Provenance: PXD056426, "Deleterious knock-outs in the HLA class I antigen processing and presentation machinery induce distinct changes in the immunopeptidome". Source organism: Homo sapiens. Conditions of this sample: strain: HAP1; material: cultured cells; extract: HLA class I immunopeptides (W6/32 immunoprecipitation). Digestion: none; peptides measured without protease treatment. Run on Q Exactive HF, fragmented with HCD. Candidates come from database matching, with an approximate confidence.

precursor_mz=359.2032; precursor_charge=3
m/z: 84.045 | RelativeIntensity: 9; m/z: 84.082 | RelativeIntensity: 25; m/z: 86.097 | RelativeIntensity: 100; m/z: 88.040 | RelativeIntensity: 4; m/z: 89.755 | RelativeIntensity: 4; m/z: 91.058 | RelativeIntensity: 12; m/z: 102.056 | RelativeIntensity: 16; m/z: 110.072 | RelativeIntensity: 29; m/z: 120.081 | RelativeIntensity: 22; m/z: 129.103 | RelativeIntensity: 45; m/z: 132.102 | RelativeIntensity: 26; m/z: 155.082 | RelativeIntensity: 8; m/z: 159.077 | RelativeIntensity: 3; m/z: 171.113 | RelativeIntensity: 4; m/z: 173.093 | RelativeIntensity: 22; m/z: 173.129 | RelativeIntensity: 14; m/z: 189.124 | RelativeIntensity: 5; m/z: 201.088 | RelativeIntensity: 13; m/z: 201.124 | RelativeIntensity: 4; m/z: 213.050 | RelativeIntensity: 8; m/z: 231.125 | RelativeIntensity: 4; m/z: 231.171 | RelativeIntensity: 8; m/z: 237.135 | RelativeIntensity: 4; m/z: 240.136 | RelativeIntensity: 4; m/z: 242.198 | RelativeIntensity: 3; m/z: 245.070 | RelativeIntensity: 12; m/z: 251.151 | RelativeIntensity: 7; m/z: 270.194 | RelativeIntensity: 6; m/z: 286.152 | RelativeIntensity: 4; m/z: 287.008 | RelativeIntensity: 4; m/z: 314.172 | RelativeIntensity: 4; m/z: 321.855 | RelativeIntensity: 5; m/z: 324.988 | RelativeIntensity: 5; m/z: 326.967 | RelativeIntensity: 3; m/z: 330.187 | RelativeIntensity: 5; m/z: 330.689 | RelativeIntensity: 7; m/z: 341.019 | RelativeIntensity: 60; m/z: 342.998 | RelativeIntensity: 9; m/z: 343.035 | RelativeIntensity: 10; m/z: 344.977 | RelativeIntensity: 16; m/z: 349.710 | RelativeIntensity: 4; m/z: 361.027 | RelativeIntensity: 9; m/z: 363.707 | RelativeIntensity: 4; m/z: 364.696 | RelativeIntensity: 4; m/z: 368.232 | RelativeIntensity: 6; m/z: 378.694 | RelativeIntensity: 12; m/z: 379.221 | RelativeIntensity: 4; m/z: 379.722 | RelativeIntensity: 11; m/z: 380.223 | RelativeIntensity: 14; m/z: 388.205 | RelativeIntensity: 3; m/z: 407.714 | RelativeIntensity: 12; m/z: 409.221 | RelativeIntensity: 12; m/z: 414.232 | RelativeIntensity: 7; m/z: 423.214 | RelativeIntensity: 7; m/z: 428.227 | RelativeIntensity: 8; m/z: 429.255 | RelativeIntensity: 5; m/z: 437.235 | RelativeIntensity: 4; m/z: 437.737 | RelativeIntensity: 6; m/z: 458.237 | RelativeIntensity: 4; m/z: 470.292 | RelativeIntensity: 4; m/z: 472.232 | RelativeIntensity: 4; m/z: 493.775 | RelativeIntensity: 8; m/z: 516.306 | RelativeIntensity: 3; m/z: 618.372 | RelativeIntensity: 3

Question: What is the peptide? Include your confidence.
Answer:
1) AEEKHLHVL | 0.99

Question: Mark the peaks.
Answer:
m/z 84.045: imm(E-18)
m/z 84.082: imm(K-17)
m/z 86.097: imm(L/I)
m/z 102.056: imm(E)
m/z 110.072: imm(H)
m/z 132.102: y1
m/z 173.093: a2
m/z 201.088: b2
m/z 231.171: y2
m/z 368.232: y3
m/z 423.214: b7^2+
m/z 429.255: y7-18^2+
m/z 493.775: y8-18^2+
m/z 516.306: internal KHLH
m/z 618.372: y5